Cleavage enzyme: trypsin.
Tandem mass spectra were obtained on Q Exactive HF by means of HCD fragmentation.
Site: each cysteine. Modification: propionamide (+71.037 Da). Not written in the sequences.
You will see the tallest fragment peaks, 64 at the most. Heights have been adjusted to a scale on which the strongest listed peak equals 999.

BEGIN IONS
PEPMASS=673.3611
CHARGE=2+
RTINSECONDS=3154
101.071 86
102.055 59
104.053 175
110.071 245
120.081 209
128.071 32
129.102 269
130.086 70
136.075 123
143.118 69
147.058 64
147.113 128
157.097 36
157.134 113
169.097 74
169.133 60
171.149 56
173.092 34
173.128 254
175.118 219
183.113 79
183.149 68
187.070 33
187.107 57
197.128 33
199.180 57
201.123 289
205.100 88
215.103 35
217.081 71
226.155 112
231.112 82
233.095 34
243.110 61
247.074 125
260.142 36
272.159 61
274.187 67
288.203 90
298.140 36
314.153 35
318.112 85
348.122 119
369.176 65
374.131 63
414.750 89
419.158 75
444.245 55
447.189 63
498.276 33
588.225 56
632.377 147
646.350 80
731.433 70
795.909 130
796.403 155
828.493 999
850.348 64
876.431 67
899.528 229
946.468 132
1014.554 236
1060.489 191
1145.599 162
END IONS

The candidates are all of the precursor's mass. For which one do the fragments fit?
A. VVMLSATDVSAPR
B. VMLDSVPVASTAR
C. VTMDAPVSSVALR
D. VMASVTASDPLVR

It's C: VTMDAPVSSVALR.

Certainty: near certain, 99%
Peak labels: y8 (828.493); b2 (201.123); a2 (173.128); y10 (1014.554); y9 (899.528); y1 (175.118); Imm-M (104.053); y11 (1145.599); y6 (632.377); internal-MD (247.074); internal-TMD (348.122); y2 (288.203); y8 2+ (414.750); internal-TM-CO (205.100); internal-MDA (318.112); b2-H2O (183.113); internal-TMDA (419.158); internal-AP (169.097); y7 (731.433); b4 (447.189); internal-PV-CO (169.133); internal-VS (187.107); b3-H2O (314.153); internal-TM (233.095); internal-PV (197.128); internal-DA (187.070)